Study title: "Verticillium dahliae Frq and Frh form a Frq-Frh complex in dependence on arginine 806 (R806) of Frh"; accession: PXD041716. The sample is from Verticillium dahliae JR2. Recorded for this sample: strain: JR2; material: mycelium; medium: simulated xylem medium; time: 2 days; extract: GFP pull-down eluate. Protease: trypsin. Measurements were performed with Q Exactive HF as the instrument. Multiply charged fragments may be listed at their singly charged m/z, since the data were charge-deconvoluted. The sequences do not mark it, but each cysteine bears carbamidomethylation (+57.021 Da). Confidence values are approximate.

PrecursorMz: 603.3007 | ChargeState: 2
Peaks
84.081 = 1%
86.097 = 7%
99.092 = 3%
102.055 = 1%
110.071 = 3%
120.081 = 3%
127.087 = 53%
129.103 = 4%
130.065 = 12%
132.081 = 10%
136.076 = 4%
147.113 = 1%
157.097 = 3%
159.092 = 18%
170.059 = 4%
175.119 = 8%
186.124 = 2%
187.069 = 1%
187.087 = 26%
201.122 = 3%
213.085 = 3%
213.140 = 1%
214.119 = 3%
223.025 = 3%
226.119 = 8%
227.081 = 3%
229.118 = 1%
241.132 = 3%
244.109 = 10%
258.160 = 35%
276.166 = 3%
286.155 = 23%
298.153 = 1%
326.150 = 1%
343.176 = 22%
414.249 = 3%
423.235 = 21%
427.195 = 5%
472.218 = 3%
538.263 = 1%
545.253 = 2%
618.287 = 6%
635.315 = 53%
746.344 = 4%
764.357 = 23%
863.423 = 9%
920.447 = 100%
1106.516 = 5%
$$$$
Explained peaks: 175.119 y1+ | 276.166 y2+ | 423.235 y3+ | 538.263 y4+ | 635.315 y5+ | 764.357 y6+ | 863.423 y7+ | 920.447 y8+ | 1106.516 y9+ | 286.155 b2+ | 343.176 b3+ | 618.287 y5-NH3+ | 746.344 y6-H2O+ | 545.253 y9-NH3++ | 258.160 a2+ | 129.103 internal-GV-CO | 157.097 internal-GV | 201.122 internal-VE-CO | 213.085 internal-PD | 229.118 internal-VE | 244.109 internal-WG | 472.218 internal-WGVE | 102.055 imm(E) | 120.081 imm(F) | 159.092 imm(W)
Ranked matches: {"VWGVEPDFTR": 0.99}
Modifications: none; Calculated mass: 1204.5877 Da; Precursor mass error: -0.7 ppm; Explained intensity: 70%; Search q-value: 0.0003; Measured neutral mass: 1204.587 Da